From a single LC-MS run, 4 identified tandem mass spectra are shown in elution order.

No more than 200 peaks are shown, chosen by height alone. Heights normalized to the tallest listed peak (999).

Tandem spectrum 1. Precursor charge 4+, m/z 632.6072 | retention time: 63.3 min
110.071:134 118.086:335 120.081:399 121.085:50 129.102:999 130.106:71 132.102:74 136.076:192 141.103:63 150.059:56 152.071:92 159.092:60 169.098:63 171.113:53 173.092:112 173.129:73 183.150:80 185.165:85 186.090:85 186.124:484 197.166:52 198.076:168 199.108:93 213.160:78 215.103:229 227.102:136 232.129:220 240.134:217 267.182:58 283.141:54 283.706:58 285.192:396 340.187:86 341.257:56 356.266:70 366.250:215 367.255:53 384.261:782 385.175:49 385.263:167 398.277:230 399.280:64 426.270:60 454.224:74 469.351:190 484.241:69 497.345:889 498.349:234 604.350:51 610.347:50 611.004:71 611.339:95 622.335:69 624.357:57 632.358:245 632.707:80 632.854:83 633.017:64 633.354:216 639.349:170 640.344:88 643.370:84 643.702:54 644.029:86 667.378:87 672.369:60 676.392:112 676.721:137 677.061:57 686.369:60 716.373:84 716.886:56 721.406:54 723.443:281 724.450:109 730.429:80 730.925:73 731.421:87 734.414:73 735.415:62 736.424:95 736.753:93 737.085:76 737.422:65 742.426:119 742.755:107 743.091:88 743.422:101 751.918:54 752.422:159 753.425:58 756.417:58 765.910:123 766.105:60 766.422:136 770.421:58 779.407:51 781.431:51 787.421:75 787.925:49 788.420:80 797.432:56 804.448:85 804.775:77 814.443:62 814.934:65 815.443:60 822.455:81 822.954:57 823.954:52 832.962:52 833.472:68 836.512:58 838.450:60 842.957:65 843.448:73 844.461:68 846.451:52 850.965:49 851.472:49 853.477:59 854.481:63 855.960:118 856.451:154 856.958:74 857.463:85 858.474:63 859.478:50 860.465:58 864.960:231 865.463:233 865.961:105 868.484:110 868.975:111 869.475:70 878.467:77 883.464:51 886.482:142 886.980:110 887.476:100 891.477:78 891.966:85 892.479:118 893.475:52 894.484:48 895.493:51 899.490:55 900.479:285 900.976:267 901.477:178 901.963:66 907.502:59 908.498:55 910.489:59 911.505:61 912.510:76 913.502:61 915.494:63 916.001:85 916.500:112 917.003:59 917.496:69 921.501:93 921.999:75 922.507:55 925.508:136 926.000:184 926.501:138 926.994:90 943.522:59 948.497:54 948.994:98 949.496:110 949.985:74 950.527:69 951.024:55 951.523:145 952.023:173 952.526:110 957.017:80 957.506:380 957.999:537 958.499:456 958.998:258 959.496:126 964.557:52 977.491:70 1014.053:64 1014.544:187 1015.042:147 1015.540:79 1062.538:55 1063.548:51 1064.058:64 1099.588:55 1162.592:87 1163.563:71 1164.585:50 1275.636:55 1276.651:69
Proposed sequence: VGKVIPELNGKLTGM(+15.99)AFRVPTANV (prob. 90%)
Theoretical neutral mass: 2526.3992 Da
Precursor error: +0.2 ppm
Assignments:
y1	118.086
immonium F	120.081
immonium F 13C	121.085
a2	129.102
a2 13C	130.106
y2-NH3	215.103
y2	232.129
b3-H2O	267.182
b3	285.192
int. IPE	340.187
int. KVI	341.257
a4	356.266
b4-H2O	366.250
b4-H2O 13C	367.255
b4	384.261
b4 13C	385.263
int. GKVI	398.277
int. GKVI 13C	399.280
a5	469.351
y5-NH3	484.241
b5	497.345
b5 13C	498.349
int. PELNGK	639.349
b18^3+	643.370
b18^3+ 13C	643.702
b19^3+	676.392
b19^3+ 13C	676.721
b19^3+ 13C2	677.061
b7	723.443
b7 13C	724.450
b21^3+	742.426
b21^3+ 13C	742.755
b21^3+ 13C2	743.091
b21^3+ 13C3	743.422
y14-H2O^2+	751.918
b22^3+	766.105
b16-NH3^2+	804.448
b8	836.512
y16^2+	846.451
b17^2+	886.482
b17^2+ 13C	886.980
b17^2+ 13C2	887.476
y9-NH3	957.506
b18^2+	964.557

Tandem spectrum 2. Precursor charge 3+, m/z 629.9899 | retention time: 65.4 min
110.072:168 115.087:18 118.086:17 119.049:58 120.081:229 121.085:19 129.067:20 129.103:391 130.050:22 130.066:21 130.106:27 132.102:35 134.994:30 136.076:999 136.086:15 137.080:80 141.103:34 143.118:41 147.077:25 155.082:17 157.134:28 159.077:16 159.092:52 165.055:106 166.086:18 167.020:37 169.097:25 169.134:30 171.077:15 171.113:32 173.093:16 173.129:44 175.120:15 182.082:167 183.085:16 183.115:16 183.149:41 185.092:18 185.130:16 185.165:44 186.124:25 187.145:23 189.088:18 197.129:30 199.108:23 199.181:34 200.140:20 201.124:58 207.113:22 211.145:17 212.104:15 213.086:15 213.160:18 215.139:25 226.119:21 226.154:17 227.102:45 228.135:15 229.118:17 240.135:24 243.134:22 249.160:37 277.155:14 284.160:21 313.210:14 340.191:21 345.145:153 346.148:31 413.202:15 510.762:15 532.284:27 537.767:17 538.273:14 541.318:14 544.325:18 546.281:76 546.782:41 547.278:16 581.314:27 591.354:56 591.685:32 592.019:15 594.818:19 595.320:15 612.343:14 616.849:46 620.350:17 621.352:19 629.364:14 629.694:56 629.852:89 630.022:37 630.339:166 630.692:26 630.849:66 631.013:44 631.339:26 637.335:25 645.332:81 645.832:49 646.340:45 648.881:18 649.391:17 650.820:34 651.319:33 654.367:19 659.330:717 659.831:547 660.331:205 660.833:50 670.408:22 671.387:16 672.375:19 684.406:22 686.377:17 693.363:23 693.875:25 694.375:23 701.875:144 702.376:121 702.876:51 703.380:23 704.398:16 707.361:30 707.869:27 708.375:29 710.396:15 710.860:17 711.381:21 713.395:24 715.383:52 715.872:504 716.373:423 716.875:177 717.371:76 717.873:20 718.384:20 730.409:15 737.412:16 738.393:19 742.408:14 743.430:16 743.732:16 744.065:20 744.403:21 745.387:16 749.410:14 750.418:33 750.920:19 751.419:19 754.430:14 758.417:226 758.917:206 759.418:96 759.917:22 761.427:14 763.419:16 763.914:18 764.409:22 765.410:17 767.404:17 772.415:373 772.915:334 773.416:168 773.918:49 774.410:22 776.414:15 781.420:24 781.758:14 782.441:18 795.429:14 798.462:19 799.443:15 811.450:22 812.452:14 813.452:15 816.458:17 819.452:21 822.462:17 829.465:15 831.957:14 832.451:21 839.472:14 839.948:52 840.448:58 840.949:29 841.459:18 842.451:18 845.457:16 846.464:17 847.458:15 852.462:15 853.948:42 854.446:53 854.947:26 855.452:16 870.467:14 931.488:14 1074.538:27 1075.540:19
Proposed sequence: RRHPYFYAPELLYY (prob. 90%)
Theoretical neutral mass: 1886.9468 Da
Precursor error: +0.6 ppm
Assignments:
immonium H	110.072
immonium F	120.081
immonium F 13C	121.085
immonium Y	136.076
immonium Y 13C	137.080
int. AP-CO	141.103
int. AP	169.097
y1	182.082
y1 13C	183.085
int. PE-CO	199.108
int. EL-CO	215.139
int. PE	227.102
int. EL	243.134
int. LY-CO	249.160
int. LY	277.155
b2	313.210
int. PEL	340.191
y2	345.145
y2 13C	346.148
b7^2+	510.762
b8-NH3^2+	537.767
b8-NH3^2+ 13C	538.273
b8^2+	546.281
b8^2+ 13C	546.782
b10-NH3^2+	650.820
b10-NH3^2+ 13C	651.319
b10^2+	659.330
b10^2+ 13C	659.831
b10^2+ 13C2	660.331
b10^2+ 13C3	660.833
b5-NH3	693.363
b11-NH3^2+	707.361
b11^2+	715.872
b11^2+ 13C	716.373
b11^2+ 13C2	716.875
b11^2+ 13C3	717.371
b12^2+	772.415
b12^2+ 13C	772.915
b12^2+ 13C2	773.416
b12^2+ 13C3	773.918
b13^2+	853.948
b13^2+ 13C	854.446
b13^2+ 13C2	854.947
b13^2+ 13C3	855.452
b8-NH3	1074.538
b8-NH3 13C	1075.540

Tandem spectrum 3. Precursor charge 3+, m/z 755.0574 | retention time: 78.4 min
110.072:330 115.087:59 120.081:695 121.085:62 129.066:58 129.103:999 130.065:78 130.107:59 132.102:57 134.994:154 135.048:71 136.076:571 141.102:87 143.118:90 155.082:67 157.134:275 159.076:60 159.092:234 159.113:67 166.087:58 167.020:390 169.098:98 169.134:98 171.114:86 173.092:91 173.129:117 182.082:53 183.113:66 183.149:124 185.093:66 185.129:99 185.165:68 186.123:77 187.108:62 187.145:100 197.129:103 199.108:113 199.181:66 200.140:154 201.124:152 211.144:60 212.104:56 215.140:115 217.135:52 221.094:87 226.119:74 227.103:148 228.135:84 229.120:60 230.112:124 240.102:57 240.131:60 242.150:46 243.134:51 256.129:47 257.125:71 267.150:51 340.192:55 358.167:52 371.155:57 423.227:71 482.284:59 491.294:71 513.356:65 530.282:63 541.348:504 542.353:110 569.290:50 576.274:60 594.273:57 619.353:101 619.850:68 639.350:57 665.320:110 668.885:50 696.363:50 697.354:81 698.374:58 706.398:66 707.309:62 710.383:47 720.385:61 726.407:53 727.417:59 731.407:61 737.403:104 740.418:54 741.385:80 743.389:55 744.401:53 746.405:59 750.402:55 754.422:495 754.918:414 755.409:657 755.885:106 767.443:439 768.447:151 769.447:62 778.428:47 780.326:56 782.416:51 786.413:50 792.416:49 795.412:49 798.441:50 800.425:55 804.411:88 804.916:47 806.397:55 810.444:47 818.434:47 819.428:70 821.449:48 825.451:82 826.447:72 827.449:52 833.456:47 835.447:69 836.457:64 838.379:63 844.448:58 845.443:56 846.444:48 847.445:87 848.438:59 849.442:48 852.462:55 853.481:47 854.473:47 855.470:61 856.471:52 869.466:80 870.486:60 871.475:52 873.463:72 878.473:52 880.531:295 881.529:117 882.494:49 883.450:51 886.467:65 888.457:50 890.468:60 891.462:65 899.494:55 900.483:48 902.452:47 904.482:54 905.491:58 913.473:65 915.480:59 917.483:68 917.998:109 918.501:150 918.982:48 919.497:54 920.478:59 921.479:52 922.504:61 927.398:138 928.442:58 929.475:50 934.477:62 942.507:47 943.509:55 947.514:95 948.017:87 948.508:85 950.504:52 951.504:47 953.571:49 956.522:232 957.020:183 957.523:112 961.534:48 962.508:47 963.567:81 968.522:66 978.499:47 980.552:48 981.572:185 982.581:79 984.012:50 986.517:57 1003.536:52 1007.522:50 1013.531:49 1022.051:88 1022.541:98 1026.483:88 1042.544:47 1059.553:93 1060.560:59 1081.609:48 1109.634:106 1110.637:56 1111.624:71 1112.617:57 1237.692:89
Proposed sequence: RALTVPELTQQVFDAKNMMA (prob. 99%)
Theoretical neutral mass: 2262.1501 Da
Precursor error: +0.1 ppm
Assignments:
immonium F	120.081
immonium F 13C	121.085
y2	221.094
b9-H2O^2+	482.284
b9^2+	491.294
a5	513.356
b5	541.348
b5 13C	542.353
y5	594.273
b11^2+	619.353
b11^2+ 13C	619.850
y6	665.320
b12^2+	668.885
int. PELTQQ	697.354
b7	767.443
b7 13C	768.447
b7 13C2	769.447
y7	780.326
b15^2+	835.447
b8	880.531
b8 13C	881.529
b16^2+	899.494
y16-H2O^2+	902.452
y8	927.398
b17-H2O^2+	947.514
b17-H2O^2+ 13C	948.017
b17^2+	956.522
b17^2+ 13C	957.020
b17^2+ 13C2	957.523
b9-H2O	963.567
b9	981.572
b9 13C	982.581
b18-NH3^2+	1013.531
b18^2+	1022.051
y9	1026.483
b10	1109.634
b10 13C	1110.637
b11	1237.692

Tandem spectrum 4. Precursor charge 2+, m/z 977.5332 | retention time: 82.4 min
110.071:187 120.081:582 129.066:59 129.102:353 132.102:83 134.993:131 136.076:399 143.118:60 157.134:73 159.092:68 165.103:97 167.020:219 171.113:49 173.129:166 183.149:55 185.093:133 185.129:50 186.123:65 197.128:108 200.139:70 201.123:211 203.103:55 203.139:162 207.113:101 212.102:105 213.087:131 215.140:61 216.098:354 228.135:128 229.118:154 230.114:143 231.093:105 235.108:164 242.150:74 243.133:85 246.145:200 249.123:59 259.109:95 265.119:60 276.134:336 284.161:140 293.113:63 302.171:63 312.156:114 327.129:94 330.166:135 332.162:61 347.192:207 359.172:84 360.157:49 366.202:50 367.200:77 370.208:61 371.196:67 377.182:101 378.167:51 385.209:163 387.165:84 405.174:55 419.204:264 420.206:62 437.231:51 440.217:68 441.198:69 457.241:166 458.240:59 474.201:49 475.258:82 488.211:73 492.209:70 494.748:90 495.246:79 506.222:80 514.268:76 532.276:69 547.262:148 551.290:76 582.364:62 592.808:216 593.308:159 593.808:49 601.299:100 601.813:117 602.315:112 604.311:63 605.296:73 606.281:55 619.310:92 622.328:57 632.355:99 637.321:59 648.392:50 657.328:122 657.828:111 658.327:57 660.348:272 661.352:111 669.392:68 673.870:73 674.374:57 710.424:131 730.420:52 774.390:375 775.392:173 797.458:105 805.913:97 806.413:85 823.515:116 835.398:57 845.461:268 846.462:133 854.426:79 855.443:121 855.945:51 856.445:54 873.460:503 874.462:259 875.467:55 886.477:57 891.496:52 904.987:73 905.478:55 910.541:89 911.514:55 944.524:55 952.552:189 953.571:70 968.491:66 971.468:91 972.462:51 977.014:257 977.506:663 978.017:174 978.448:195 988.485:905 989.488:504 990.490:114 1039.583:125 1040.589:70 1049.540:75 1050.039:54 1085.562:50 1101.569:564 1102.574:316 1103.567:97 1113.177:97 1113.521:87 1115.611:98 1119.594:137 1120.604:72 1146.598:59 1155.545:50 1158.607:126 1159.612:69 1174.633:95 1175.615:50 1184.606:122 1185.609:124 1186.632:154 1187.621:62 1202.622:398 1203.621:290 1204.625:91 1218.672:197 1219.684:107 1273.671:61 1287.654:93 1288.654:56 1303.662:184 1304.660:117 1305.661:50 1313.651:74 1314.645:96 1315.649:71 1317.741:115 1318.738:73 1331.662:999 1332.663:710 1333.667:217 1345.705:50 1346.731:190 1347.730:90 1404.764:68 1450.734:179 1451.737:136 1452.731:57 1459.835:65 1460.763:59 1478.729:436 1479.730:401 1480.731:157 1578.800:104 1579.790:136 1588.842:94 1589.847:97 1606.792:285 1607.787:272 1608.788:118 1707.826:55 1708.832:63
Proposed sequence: SLTTFSPSGKLVQIEYAL (prob. 90%)
Theoretical neutral mass: 1953.0459 Da
Precursor error: +3.0 ppm
Assignments:
immonium F	120.081
y1	132.102
immonium Y	136.076
a2	173.129
y2-H2O	185.129
b2	201.123
y2	203.139
b3-H2O	284.161
b3	302.171
y3	366.202
b4-H2O	385.209
b5-H2O	532.276
b6-H2O	619.310
b6	637.321
b13^2+	673.870
b13^2+ 13C	674.374
b11	1119.594
b11 13C	1120.604
b12	1218.672
b12 13C	1219.684
y12	1317.741
a13	1318.738
b13	1346.731
b13 13C	1347.730
y13	1404.764
Probably mixed in: RFDGALNVDLTEFQTNL (2+), giving y2 246.145, y3 347.192, b3 419.204, b5 547.262, b6 660.348, b7 774.390, b8 873.460, b9 988.485, b10 1101.569, b11 1202.622, b12 1331.662, b13 1478.729, b14 1606.792, b15 1707.826

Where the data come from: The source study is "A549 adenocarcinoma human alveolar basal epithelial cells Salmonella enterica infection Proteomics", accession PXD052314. The study covers Escherichia coli and Homo sapiens. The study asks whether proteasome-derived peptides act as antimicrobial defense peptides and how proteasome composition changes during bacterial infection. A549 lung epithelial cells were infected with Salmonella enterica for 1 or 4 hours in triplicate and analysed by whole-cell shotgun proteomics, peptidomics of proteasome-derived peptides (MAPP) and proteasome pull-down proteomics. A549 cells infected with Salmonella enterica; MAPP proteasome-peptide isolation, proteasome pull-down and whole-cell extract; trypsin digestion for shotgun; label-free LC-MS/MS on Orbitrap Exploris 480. Experimental condition: strain: A549; material: cells. Protease treatment was omitted before the peptides were measured. Instrument and fragmentation method: Orbitrap Exploris 480, HCD.